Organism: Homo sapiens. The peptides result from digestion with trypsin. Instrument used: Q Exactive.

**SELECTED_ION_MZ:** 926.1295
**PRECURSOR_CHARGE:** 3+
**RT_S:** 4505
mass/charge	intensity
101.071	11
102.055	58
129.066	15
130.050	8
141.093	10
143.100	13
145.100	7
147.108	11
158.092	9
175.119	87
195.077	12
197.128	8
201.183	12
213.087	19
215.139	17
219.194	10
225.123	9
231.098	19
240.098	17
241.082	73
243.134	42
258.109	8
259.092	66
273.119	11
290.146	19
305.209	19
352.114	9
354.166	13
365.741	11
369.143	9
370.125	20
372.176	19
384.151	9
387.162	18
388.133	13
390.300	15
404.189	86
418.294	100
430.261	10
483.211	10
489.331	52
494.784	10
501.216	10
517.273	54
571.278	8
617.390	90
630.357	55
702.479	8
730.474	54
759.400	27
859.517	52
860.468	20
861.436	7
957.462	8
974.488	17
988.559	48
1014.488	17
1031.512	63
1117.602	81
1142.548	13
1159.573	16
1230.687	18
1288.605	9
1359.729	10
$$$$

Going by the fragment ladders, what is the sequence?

In neutral form, the 3+ precursor at m/z 926.1295 has a mass of 2775.367 Da.

y ladder from the C-terminus, baseline water + proton = 19.018:
y1 175.119: +156.101 = R
y2 290.146: +115.027 = D
y3 404.189: +114.043 = N
y4 517.273: +113.084 = L/I
y5 630.357: +113.084 = L/I
y6 759.400: +129.043 = E
y8 974.488: +215.088 = a gap that fits N + T, or Q + S (order open)
y9 1031.512: +57.024 = G
y10 1159.573: +128.061 = Q
y11 1288.605: +129.032 = E
From the last y ion to the intact peptide (MH+): 1487.77 = a gap, not read here

b-ion ladder, read starting at the N-terminus, from a single proton (1.007):
b1 418.294: +417.287 = L/I with the terminal +304.21
b2 489.331: +71.037 = A
b3 617.390: +128.059 = Q
b4 730.474: +113.084 = L/I
b5 859.517: +129.043 = E
b6 988.559: +129.042 = E
b7 1117.602: +129.043 = E
b8 1230.687: +113.085 = L/I
b9 1359.729: +129.042 = E

Between the cleavages of b 1359.729 and y 1288.605, by the precursor mass: 129.05 = E

Partial sequence: [iTRAQ8plex]-LAQLEEELEEEQG{215.088}ELLNDR. Each L may be isoleucine.

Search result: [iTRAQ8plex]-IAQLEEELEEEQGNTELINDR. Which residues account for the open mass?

215.088 = NT (calculated 215.091)
Total: 2775.372 Da calculated, 2775.367 Da from the precursor.

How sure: high
Matched peaks: 418.29 (b1), 617.39 (b3), 175.12 (y1), 404.19 (y3), 1117.60 (b7), 241.08 (internal-EE-H2O), 259.09 (internal-EE), 1031.51 (y9), 102.06 (immonium E), 630.36 (y5), 730.47 (b4), 517.27 (y4), 489.33 (b2), 859.52 (b5), 988.56 (b6), 243.13 (internal-LE), 759.40 (y6), 370.13 (internal-EEE-H2O), 213.09 (internal-TE-H2O), 290.15 (y2), 372.18 (internal-LEE), 231.10 (internal-TE), 387.16 (y3-NH3), 1230.69 (b8), 215.14 (internal-LE-CO), 1014.49 (y9-NH3), 240.10 (internal-EQ-H2O), 974.49 (y8), 1159.57 (y10), 390.30 (a1), 1142.55 (y10-NH3), 388.13 (internal-EEE), 354.17 (internal-LEE-H2O), 101.07 (immonium Q), 273.12 (y2-NH3), 501.22 (internal-LEEE), 1359.73 (b9), 1288.61 (y11), 158.09 (y1-NH3), 225.12 (internal-LE-H2O), 957.46 (y8-NH3), 258.11 (internal-EQ), 571.28 (y10-H2O++), 702.48 (a4)